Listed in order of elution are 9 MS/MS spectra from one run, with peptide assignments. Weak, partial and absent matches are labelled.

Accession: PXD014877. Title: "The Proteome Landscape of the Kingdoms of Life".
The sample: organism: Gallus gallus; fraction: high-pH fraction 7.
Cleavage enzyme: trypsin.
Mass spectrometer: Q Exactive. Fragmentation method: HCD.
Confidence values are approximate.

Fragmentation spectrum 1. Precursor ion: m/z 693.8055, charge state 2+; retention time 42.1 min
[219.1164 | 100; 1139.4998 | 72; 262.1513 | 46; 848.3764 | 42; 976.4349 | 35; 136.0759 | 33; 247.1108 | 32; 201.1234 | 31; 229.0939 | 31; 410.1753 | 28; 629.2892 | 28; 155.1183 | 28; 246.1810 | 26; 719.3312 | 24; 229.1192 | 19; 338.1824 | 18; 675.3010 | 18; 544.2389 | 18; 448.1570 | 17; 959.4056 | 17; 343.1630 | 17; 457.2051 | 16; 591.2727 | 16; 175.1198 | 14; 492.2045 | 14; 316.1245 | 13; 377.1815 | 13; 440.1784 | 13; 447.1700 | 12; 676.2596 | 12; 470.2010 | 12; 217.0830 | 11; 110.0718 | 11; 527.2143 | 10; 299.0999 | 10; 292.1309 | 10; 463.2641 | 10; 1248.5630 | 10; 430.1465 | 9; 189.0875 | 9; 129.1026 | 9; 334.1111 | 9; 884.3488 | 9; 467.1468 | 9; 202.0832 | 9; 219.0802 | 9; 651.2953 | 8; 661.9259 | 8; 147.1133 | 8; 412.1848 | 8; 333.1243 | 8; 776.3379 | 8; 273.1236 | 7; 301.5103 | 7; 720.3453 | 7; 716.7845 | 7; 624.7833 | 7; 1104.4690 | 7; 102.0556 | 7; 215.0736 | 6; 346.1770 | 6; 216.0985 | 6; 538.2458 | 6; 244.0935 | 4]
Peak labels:
102.06 imm. E
136.08 imm. Y
175.12 y1
219.12 a2
247.11 b2
262.15 y2
292.13 internal YQ
343.16 internal QVD
346.18 b3-64
377.18 y3
410.18 b3
492.20 y4
591.27 y5
719.33 y6
848.38 y7
959.41 y8-17
976.43 y8
1139.50 y9
Proposed peptides:
1. M[Oxidation]VYQEQVDDSR selected as M+1, probability 0.99
Formula: C56H88N16O23S
Calculated mass: 1384.5929 Da
Cleavages seen: 9 of 10
Stretches of unproven order: M1-V2

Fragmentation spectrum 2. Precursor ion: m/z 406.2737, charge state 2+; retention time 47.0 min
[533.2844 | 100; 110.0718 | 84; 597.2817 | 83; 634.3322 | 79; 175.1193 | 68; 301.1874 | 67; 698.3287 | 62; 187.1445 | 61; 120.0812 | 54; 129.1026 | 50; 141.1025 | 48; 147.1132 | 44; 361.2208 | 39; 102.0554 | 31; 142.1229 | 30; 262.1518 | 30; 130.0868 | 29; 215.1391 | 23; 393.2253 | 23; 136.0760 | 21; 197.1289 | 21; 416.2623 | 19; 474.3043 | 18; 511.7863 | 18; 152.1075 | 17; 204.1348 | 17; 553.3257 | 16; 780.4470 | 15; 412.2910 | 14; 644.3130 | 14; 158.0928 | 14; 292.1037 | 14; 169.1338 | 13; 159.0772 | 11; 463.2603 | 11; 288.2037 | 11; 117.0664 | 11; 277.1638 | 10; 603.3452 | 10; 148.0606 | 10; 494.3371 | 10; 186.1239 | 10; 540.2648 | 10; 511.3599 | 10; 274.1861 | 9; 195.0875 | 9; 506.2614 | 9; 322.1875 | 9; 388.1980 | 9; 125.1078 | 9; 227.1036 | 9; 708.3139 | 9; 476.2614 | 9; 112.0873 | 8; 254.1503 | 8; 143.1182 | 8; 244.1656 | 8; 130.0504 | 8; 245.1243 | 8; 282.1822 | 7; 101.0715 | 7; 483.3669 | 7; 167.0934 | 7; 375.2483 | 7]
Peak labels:
129.10 y1-18
130.09 y1-17
147.11 y1
186.12 y2-18
204.13 y2
282.18 b2-17
301.19 y3
412.29 b3
483.37 a4
494.34 b4-17
511.36 b4
Proposed peptides:
1. K[Carbamidomethyl]LLVPGK, probability 0.35

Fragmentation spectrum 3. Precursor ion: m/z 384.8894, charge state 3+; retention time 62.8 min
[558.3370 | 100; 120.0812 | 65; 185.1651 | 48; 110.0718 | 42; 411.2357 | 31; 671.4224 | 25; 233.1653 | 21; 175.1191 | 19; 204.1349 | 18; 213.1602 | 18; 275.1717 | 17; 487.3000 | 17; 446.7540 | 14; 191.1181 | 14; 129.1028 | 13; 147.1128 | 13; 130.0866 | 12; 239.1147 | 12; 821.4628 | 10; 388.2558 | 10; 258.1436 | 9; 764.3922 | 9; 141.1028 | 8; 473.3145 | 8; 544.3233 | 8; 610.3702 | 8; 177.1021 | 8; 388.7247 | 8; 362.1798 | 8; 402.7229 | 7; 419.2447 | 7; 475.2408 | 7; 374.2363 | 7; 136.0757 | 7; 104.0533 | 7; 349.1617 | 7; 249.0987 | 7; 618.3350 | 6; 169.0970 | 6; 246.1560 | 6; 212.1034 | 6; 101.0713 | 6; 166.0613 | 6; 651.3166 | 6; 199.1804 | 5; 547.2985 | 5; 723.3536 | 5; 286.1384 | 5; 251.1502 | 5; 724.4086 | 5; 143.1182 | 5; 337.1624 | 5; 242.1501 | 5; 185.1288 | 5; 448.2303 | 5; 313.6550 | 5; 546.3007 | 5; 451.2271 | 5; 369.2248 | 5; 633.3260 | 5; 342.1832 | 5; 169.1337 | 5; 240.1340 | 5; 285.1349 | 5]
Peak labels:
101.07 imm. Q
110.07 imm. H
129.10 y1-18
130.09 y1-17
147.11 y1
258.14 y2-17
275.17 y2
337.16 b3
388.26 y3
651.32 b7
Proposed peptides:
1. AQHLGSGLLQK selected as M+1, probability 0.80

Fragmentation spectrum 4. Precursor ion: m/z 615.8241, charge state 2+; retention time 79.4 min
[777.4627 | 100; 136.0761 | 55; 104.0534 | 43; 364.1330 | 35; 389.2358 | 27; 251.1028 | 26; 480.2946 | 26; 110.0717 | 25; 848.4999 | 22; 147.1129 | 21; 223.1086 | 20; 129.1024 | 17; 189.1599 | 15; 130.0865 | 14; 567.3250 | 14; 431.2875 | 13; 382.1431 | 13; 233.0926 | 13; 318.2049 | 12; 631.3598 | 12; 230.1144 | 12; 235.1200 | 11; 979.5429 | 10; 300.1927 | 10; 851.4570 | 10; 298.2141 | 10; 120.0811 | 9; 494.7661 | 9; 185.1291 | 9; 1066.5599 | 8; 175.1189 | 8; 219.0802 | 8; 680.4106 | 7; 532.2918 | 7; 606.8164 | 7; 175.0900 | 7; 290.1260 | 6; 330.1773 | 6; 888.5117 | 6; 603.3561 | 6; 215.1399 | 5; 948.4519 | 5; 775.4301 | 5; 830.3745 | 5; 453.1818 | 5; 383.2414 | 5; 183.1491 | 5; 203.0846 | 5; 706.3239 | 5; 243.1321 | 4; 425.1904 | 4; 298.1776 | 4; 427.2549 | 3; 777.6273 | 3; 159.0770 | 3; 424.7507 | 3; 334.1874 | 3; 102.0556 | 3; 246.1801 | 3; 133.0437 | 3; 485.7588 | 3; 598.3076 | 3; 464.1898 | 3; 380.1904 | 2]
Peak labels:
104.05 imm. M
110.07 imm. H
129.10 y1-18
130.09 y1-17
136.08 imm. Y
147.11 y1
175.09 internal MA-28
203.08 internal MA
219.08 internal SM
223.11 a2
233.09 b2-18
235.12 internal PH
246.18 y2
251.10 b2
298.18 internal PLS
334.19 internal PHV
364.13 b3-18
382.14 b3
383.24 y3
389.24 y7(2+)
424.75 y8(2+)
453.18 b4
480.29 y4
532.29 internal PLSPH
567.33 y5
606.82 p-17(2+)
631.36 internal PLSPHV
680.41 y6
777.46 y7
848.50 y8
979.54 y9
1066.56 y10
Proposed peptides:
1. YSMAPLSPHVK selected as M+1, probability 0.99
Formula: C56H88N14O15S
Calculated mass: 1228.6274 Da
Cleavages seen: 10 of 10
Stretches of unproven order: none

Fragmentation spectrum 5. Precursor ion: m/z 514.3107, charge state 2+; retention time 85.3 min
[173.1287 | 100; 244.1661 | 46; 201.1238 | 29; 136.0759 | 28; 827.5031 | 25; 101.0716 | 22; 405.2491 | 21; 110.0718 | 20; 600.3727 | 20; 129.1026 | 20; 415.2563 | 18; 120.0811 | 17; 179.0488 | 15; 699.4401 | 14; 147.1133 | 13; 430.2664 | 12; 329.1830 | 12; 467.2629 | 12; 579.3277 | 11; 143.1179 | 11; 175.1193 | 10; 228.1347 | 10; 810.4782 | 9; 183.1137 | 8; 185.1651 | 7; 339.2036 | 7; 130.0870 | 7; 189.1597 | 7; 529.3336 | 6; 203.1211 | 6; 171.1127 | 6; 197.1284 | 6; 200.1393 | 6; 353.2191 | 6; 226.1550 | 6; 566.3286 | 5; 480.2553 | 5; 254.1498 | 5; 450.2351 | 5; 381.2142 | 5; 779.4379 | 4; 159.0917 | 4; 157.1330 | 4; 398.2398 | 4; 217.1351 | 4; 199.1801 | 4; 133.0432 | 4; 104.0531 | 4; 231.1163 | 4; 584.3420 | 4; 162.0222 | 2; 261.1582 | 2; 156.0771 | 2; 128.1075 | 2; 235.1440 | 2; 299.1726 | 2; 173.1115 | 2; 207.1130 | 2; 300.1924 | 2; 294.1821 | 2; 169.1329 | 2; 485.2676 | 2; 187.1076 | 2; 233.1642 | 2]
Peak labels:
101.07 imm. Q
129.10 y1-18
130.09 y1-17
143.12 internal VA-28
147.11 y1
169.13 internal VP-28
171.11 internal VA
173.13 a2
183.11 b2-18
187.11 internal VS
197.13 internal VP
200.14 internal VQ-28
201.12 b2
226.16 y2-18
228.13 internal VQ
244.17 y2
299.17 internal QVA
329.18 b3
398.24 internal VQVA
405.25 y8-18(2+)
430.27 y4
529.33 y5
600.37 y6
699.44 y7
810.48 y8-17
827.50 y8
Proposed peptides:
1. TVQVAVSVPK, probability 0.99
Formula: C46H82N12O14
Calculated mass: 1026.6073 Da
Cleavages seen: 7 of 9
Stretches of unproven order: T1-V2, S7-V8

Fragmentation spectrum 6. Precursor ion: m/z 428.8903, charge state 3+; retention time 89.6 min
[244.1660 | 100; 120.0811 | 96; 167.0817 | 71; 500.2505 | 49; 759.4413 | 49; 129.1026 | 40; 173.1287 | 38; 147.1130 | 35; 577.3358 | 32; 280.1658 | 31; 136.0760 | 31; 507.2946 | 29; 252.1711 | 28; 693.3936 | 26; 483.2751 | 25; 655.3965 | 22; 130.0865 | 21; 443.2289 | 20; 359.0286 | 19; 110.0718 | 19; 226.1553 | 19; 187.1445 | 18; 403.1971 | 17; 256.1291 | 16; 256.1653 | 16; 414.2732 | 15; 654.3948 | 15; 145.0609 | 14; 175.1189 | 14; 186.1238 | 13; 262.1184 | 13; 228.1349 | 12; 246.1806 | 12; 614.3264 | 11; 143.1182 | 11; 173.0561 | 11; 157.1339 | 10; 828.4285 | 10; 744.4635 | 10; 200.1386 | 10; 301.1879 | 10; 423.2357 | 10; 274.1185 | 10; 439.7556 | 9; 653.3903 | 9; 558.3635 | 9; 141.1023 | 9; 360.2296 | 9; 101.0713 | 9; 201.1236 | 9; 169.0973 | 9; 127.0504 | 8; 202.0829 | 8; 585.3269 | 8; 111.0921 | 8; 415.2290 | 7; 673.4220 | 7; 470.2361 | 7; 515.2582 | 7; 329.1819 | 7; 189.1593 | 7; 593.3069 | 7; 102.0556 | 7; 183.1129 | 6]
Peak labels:
120.08 imm. F
129.10 y1-18
130.09 y1-17
145.06 a2
147.11 y1
173.06 b2
246.18 y2
360.23 y3
439.76 y7(2+)
483.28 y8(2+)
507.29 y4
585.33 y10(2+)
693.39 y6
Proposed peptides:
1. DGFSK[Carbamidomethyl]SVFNVK, probability 0.90
Formula: C58H89N15O18
Calculated mass: 1283.6510 Da
Cleavages seen: 9 of 10
Stretches of unproven order: S6-V7

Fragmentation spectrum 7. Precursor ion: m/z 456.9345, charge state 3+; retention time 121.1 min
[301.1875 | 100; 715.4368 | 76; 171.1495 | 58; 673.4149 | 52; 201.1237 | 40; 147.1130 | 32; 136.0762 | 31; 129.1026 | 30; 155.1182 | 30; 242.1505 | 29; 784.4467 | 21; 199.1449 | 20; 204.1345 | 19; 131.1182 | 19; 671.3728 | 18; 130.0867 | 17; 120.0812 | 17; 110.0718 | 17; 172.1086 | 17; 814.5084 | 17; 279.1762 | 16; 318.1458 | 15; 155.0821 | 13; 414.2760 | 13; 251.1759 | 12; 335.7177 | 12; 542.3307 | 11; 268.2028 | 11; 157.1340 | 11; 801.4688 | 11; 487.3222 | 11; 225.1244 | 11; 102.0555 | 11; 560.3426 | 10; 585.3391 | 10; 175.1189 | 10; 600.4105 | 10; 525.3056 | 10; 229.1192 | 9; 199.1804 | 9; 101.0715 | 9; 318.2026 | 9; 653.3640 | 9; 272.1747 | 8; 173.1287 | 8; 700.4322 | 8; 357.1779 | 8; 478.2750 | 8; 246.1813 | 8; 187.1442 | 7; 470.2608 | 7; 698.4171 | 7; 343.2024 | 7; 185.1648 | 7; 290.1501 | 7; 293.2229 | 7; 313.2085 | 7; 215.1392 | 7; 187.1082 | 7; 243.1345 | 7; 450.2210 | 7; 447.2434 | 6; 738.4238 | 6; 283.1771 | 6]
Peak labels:
101.07 imm. Q
102.06 imm. E
129.10 y1-18
130.09 y1-17
136.08 imm. Y
147.11 y1
187.11 y2-17
204.13 y2
251.18 b2-17
268.20 b2
283.18 y3-18
301.19 y3
318.15 internal PGY
414.28 y4
525.31 y5-17
542.33 y5
585.34 b5
653.36 y6-18
671.37 y6
698.42 b6
Proposed peptides:
1. [Delta:H(2)C(2)]-LKPGYLEQLPGK, probability 0.80

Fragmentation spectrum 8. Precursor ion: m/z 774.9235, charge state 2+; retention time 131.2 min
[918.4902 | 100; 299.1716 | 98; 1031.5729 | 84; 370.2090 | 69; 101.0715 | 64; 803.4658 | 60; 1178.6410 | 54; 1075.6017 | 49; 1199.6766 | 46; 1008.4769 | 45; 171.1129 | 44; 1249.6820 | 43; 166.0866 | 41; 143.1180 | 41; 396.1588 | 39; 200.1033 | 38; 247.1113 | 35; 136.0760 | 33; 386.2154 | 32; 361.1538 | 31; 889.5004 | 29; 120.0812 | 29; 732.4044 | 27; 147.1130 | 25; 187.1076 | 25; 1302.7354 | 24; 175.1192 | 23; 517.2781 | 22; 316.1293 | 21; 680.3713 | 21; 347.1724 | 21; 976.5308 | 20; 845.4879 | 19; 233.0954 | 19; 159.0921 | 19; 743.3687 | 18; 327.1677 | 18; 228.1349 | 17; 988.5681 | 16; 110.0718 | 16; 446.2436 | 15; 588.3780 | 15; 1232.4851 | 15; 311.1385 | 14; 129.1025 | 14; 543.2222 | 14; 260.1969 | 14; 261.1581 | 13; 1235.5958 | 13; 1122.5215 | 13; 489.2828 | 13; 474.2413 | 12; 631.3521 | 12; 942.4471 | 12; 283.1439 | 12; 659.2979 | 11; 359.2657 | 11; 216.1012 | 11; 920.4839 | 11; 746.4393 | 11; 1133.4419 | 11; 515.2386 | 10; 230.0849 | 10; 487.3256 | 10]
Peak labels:
101.07 imm. Q
120.08 imm. F
129.10 y1-18
143.12 a2
147.11 y1
171.11 b2
200.10 internal QA
228.13 internal VQ
260.20 y2
261.16 internal FI
299.17 b3
347.17 internal QAF
359.27 y3
370.21 b4
446.24 internal VQAF
487.33 y4
489.28 a5
517.28 b5
588.38 y5
680.37 y13-18(2+)
746.44 y7
803.47 y8
918.49 y9
1031.57 y10
1178.64 y11
1249.68 y12
Proposed peptides:
1. AVQAFIDGSATQVLK selected as M+1, probability 0.99
Formula: C69H114N18O22
Calculated mass: 1546.8355 Da
Cleavages seen: 12 of 14
Stretches of unproven order: A1-V2, S9-A10

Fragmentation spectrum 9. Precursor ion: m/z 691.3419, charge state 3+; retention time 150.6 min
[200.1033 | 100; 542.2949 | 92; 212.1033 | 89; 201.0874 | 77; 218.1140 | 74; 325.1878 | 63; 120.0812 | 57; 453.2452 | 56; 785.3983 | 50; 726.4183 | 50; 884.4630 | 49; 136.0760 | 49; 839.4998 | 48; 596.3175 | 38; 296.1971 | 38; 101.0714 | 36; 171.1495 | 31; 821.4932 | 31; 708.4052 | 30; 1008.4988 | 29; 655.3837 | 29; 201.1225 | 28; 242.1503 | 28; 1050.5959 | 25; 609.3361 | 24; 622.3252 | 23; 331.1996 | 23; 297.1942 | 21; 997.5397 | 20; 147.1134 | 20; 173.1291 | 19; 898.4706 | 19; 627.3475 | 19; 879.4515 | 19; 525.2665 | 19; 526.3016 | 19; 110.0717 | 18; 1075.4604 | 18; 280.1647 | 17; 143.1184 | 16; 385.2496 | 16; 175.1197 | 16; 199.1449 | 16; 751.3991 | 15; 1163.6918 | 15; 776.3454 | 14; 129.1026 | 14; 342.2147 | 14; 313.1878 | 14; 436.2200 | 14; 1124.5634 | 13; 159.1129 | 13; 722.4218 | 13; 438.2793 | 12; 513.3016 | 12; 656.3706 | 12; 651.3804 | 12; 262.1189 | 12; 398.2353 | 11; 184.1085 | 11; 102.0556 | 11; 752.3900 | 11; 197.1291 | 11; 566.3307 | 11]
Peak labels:
101.07 imm. Q
102.06 imm. E
120.08 imm. F
136.08 imm. Y
175.12 y1
197.13 b2
622.33 y5
776.35 b7
785.40 y6
884.46 y7
997.54 y8
1075.46 b10
Proposed peptides:
1. VPFESTDNQGIVYTW[Trp->Kynurenin]VGR, probability 0.35